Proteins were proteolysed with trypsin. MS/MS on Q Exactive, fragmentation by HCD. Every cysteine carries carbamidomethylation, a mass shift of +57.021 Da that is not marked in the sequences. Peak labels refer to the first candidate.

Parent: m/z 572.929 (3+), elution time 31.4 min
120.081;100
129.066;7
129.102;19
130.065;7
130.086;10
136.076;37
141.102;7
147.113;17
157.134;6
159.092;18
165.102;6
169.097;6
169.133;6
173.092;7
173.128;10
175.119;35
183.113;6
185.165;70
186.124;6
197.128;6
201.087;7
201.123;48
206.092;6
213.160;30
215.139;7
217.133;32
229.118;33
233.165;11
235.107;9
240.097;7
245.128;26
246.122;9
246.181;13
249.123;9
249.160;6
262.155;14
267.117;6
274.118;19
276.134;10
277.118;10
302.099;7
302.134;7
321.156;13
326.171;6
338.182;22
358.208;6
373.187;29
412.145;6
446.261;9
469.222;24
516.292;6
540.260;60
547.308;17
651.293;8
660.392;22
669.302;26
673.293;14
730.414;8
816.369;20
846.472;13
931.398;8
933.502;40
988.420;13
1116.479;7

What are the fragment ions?
175.119 y1 | 338.182 y2 | 469.222 y3 | 540.260 y4 | 669.302 y5 | 816.369 y6 | 931.398 y7 | 988.420 y8 | 1116.479 y9 | 229.118 b2 | 326.171 b3 | 321.156 y2-NH3 | 651.293 y5-H2O | 201.123 a2 | 173.092 internal EA-CO | 201.087 internal EA | 217.133 internal PF-CO | 245.128 internal PF | 249.123 internal FE-CO | 276.134 internal FQ | 277.118 internal FE | 373.187 internal PFQ | 673.293 internal PFQQGD | 120.081 F immonium | 136.076 Y immonium

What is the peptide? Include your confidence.
VEPFQQGDFEAMYR - secure

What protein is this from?
Pyruvate, phosphate dikinase (GKD85_04120, A0A3R6D8P8, Faecalibacterium prausnitzii), residues 606 to 619; the same sequence is also encoded elsewhere (other genes: 19).

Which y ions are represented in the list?
y1, y2, y3, y4, y5, y6, y7, y8 and y9.

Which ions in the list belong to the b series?
b2 and b3.